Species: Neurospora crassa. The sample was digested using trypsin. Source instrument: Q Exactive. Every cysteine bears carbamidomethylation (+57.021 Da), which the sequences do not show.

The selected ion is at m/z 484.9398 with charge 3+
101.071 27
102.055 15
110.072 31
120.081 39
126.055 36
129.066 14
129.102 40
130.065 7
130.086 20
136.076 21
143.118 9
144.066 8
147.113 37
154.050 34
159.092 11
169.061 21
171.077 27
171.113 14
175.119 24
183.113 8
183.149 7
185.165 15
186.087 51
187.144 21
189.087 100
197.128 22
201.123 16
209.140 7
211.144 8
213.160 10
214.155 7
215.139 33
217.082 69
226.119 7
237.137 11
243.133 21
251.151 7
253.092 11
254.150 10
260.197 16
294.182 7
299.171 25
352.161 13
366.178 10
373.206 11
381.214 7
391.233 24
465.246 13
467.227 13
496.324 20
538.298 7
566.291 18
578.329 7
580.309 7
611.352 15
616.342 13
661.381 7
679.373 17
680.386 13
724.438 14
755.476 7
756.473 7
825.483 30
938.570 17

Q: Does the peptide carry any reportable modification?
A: None.

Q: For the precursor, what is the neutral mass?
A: 1451.798 Da, obtained as 3 × (m/z − 1.00728).

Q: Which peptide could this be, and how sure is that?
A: SEIGQLTLDHVLK
Reliability: secure, 99%

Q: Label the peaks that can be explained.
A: a2+ 189.087, b2+ 217.082, y1-H2O+ 129.102, y1+ 147.113, H immonium 110.072, y7+ 825.483, Q immonium 101.071, int. IGQ 299.171, y4+ 496.324, y1-NH3+ 130.086, y8+ 938.570, y2+ 260.197, E immonium 102.055, y5+ 611.352, y6+ 724.438, int. DHV 352.161, int. TLDH 467.227, int. LDHV 465.246, int. LDH 366.178

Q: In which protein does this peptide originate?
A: Stomatin family protein (NCU05633, Q7S5S5), residues 191 to 203.

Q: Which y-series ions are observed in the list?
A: y1, y2, y4, y5, y6, y7 and y8.